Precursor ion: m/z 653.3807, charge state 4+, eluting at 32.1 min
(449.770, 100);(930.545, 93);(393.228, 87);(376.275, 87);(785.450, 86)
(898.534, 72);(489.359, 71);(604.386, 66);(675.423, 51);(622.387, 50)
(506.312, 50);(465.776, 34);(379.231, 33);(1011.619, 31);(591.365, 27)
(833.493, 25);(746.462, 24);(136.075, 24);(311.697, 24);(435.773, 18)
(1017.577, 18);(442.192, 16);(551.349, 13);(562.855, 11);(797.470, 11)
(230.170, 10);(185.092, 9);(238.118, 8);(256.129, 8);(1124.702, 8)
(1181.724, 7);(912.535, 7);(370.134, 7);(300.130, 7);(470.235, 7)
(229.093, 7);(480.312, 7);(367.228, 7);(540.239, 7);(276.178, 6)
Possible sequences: {"[TMT6plex]-HLAAYLLLGLGGNASPSAADIK[TMT6plex]": 0.99}
Mods: a TMT 6/10/11-plex tag on the N-terminus and a TMT 6/10/11-plex tag on K22; Elemental formula: C113[13C]8H198N28[15N]2O33; Precursor error: -0.4 ppm; Share of listed intensity explained: 94%; Bond coverage: 17 of 21; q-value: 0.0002; Source protein: 60S acidic ribosomal protein P2-like protein (CTHT_0009060, G0S079); Position in protein: 3-24; Species: Chaetomium thermophilum
Interpreted peaks: Imm-Y (136.08), internal-SP (185.09), internal-GGN (229.09), whole tag (230.17), internal-ASP-H2O (238.12), internal-ASP (256.13), b3++ (276.18), internal-GGNA (300.13), b4++ (311.70), b1+ (367.23), y1+ (376.28), b5++ (393.23), internal-PSAAD (442.19), b6++ (449.77), y7++ (465.78), b2+ (480.31), y2+ (489.36), b7++ (506.31), b3+ (551.35), b8++ (562.86), b9++ (591.37), y3+ (604.39), b4+ (622.39), y4+ (675.42), y5+ (746.46), b5+ (785.45), b14++ (797.47), y6+ (833.49), b6+ (898.53), y7-H2O+ (912.54), y7+ (930.55), b7+ (1011.62), y8+ (1017.58), b8+ (1124.70), b9+ (1181.72)

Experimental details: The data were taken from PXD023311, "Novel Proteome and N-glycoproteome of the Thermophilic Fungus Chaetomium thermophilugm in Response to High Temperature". The analysed material came from Thermochaetoides thermophila. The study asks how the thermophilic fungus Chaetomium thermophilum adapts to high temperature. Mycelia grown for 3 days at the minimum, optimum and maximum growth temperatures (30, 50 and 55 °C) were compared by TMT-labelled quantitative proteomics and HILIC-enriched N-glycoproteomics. Recorded for this sample: strain: CGMCC 3.17990; material: mycelium; medium: CCM medium; time: 3 days growth; temperature: 30, 50 and 55 °C mixed in one TMT set; fraction: 15. The digestion used trypsin. Data were collected with HCD fragmentation on Q Exactive Plus.